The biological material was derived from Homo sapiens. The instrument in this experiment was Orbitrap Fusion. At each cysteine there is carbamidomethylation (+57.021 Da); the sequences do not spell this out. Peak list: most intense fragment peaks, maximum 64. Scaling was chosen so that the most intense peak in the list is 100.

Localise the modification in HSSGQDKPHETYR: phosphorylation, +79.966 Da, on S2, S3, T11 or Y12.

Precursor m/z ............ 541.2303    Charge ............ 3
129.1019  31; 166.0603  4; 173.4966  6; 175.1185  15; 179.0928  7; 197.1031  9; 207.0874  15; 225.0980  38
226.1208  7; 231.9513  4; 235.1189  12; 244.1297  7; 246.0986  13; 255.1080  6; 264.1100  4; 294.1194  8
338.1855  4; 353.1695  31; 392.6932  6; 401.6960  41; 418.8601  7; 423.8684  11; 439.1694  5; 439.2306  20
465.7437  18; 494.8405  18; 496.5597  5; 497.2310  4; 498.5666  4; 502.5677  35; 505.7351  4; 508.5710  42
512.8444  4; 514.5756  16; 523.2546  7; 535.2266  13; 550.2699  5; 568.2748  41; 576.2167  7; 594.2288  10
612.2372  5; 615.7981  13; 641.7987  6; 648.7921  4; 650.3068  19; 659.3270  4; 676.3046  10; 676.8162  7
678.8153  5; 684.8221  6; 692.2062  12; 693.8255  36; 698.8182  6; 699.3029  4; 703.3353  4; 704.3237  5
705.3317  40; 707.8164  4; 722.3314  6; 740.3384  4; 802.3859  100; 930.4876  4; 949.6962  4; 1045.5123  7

The fragment evidence, b2 at 225.0980 and y11²⁺ at 699.3029, agrees with S3 but not with S2. There is a fit between y6²⁺ at 401.6960, y4 at 568.2748 and y6 at 802.3859 and S3, and none between y6²⁺ at 401.6960, y4 at 568.2748 and y6 at 802.3859 and T11. The observation of y6²⁺ at 401.6960, y4 at 568.2748 and y6 at 802.3859 is consistent with S3 and inconsistent with Y12. Result: site S3, HSS(ph)GQDKPHETYR.

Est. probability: 0.98
Explained peaks:
mz,ion
175.1185,y1
338.1855,y2
439.2306,y3
568.2748,y4
705.3317,y5
353.1695,y5²⁺
802.3859,y6
401.6960,y6²⁺
930.4876,y7
465.7437,y7²⁺
1045.5123,y8
523.2546,y8²⁺
615.7981,y10²⁺
699.3029,y11²⁺
225.0980,b2
692.2062,b6
550.2699,y4-H2O
392.6932,y6-H2O²⁺
650.3068,y11-H3PO4²⁺
693.8255,y12-H3PO4²⁺
207.0874,b2-H2O
294.1194,b3-H3PO4
594.2288,b6-H3PO4
722.3314,b7-H3PO4
197.1031,a2
508.5710,parent-H3PO4³⁺
535.2266,parent-H2O³⁺
235.1189,int PH
244.1297,int DK